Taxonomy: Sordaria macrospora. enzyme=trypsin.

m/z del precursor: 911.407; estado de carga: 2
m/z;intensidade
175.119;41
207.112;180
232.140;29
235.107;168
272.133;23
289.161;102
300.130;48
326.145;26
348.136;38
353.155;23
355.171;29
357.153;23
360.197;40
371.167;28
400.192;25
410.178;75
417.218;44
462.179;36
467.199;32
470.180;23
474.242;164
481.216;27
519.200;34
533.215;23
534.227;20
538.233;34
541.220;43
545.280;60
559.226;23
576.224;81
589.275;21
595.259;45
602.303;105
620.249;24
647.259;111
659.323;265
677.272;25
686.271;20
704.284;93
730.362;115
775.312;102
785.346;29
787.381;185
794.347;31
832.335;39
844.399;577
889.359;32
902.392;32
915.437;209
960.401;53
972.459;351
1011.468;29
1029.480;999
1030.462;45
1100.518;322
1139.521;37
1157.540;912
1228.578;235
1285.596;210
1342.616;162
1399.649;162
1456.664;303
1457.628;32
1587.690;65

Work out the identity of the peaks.
ion	m/z
y1	175.119
a2	207.112
y2	232.140
b2	235.107
y3-NH3	272.133
y3	289.161
b3-H2O	348.136
y4	360.197
y5-NH3	400.192
y5	417.218
b5-H2O	462.179
y6	474.242
b6-H2O	519.200
y7	545.280
b7-H2O	576.224
y8	602.303
b8-H2O	647.259
y9	659.323
b9-H2O	704.284
y10	730.362
b10-H2O	775.312
y11	787.381
y23^2	794.347
b11-H2O	832.335
y12	844.399
b12-H2O	889.359
precursor-H2O^2	902.392
y13	915.437
b13-H2O	960.401
y14	972.459
y15	1029.480
y16	1100.518
y17	1157.540
y18	1228.578
y19	1285.596
y20	1342.616
y21	1399.649
y22	1456.664
y23	1587.690

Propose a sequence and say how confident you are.
SFMGGGGAGAGGAGGAGGAGGAGGR (99%)